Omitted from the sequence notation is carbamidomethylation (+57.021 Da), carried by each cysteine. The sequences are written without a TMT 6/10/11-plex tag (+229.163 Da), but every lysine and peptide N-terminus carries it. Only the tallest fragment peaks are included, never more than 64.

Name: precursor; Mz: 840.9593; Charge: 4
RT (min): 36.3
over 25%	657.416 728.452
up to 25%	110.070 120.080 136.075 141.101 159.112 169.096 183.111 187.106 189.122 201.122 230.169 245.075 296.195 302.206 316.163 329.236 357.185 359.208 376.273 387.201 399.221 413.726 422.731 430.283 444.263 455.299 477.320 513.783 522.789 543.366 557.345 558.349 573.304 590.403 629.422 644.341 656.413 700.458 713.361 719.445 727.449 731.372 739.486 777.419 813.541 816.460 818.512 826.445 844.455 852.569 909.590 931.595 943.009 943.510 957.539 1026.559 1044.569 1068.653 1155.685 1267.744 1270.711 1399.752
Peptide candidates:
* EVDASLLSVVSFPAFAVEDSHLVELTK 0.50
* EVDASLLSVVSFPAFAVEDSHLVEITK 0.50
Ions assigned, taking the likeliest candidate:
| m/z | ion |
|---|---|
| 376.273 | y_1 |
| 477.320 | y_2 |
| 590.403 | y_3 |
| 719.445 | y_4 |
| 818.512 | y_5 |
| 931.595 | y_6 |
| 1068.653 | y_7 |
| 1155.685 | y_8 |
| 1270.711 | y_9 |
| 1399.752 | y_10 |
| 943.009 | y_15^2+ |
| 359.208 | b_1 |
| 573.304 | b_3 |
| 644.341 | b_4 |
| 731.372 | b_5 |
| 844.455 | b_6 |
| 957.539 | b_7 |
| 1044.569 | b_8 |
| 713.361 | b_5-H2O |
| 826.445 | b_6-H2O |
| 1026.559 | b_8-H2O |
| 430.283 | a_2 |
| 816.460 | a_6 |
| 316.163 | int FPA |
| 387.201 | int PAFA |
| 110.070 | imm. H |
| 120.080 | imm. F |
| 230.169 | intact tag |
| 943.510 | y_15^2+ 13C |

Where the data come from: For digestion, trypsin was used. Fragmentation used: HCD.